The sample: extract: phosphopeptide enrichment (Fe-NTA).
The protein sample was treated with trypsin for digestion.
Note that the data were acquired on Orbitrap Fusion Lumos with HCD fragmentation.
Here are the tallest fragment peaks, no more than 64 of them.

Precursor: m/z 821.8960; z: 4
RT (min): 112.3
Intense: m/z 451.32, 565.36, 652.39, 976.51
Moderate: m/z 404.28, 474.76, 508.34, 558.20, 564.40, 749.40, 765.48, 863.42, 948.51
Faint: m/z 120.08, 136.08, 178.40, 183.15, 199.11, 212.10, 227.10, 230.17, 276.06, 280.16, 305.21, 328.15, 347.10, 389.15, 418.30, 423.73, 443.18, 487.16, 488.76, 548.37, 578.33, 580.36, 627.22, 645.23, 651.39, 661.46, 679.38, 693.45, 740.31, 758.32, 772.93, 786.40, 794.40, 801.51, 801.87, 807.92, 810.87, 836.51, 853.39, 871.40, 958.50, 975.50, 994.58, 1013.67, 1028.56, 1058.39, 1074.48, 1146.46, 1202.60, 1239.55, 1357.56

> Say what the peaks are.
ion	m/z
y1 +K[TMTpro]	451.32
y2 +G	508.34
y3 +G	565.36
y4 +S	652.39
y5 +I	765.48
y6 +A	836.51
y8 +GT	994.58
b1 +[TMTpro]-L	418.30
b2 +C[Carbamidomethyl]	578.33
b3 +T	679.38
b4 +D	794.40
b6 +S[Phospho]L	1074.48
b5-H3PO4	863.42
b6-H3PO4	976.51
b8-H3PO4	1202.60
int. PE-CO	199.11
int. PE	227.10
int. C[Carbamidomethyl]D	276.06
int. PET	328.15
int. C[Carbamidomethyl]DA	347.10
int. LC[Carbamidomethyl]D	389.15
int. PETD	443.18
int. PETDD	558.20
int. PETDDS	645.23
tag ion	305.21

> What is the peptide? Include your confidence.
[TMTpro]-LC[Carbamidomethyl]TDS[Phospho]LPETDDSLLC[Carbamidomethyl]DAGTAISGGK[TMTpro]
Chance of being right: 99%

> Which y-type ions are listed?
y1, y2, y3, y4, y5, y6 and y8.

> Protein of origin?
Histone-lysine N-methyltransferase 2D (KMT2D, O14686), residues 1259 to 1283.